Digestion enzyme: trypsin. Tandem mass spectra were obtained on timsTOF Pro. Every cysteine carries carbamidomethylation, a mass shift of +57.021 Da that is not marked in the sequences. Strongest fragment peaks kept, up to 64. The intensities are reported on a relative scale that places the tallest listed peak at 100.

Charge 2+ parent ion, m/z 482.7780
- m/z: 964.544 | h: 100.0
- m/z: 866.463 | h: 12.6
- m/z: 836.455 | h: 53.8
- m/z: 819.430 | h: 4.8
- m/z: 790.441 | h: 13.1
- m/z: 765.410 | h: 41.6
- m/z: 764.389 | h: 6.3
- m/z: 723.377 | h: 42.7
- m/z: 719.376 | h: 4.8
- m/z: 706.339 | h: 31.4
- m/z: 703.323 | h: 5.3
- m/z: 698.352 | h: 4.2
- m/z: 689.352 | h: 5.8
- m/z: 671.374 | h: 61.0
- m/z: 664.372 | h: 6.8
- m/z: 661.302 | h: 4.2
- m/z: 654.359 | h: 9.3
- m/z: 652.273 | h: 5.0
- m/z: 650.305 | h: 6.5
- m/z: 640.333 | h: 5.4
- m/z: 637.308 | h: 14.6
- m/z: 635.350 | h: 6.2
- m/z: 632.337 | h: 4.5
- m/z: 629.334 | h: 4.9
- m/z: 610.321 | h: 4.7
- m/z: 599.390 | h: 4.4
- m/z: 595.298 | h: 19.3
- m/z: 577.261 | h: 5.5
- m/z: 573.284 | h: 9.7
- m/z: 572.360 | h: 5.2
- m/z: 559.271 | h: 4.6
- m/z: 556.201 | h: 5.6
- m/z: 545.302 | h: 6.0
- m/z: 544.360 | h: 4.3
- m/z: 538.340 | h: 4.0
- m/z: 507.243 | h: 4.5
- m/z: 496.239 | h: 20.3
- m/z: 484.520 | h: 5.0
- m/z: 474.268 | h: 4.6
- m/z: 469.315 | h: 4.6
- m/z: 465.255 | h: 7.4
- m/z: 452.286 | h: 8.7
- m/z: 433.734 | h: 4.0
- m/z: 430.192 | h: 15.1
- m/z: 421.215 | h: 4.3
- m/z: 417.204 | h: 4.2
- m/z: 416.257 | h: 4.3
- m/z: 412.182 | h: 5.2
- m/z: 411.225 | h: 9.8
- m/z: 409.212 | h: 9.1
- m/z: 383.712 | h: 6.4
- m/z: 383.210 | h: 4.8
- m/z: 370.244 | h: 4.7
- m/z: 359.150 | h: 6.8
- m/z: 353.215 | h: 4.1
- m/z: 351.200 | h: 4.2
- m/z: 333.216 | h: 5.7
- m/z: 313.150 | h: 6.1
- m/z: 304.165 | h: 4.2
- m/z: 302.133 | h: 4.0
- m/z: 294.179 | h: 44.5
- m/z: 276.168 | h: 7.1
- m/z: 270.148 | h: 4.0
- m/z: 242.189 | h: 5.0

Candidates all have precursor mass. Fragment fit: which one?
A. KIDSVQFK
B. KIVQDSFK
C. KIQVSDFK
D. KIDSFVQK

The peptide is KIQVSDFK (C).

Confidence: very high, 99%
Assigned peaks: 242.189 b2, 294.179 y2, 302.133 internal-VSD, 353.215 b3-NH3, 370.244 b3, 409.212 y3, 430.192 internal-QVSD, 452.286 b4-NH3, 469.315 b4, 474.268 parent-NH3²⁺, 496.239 y4, 538.340 b5-H2O, 595.298 y5, 671.374 b6, 706.339 y6-NH3, 723.377 y6, 819.430 y7-NH3, 836.455 y7, 964.544 parent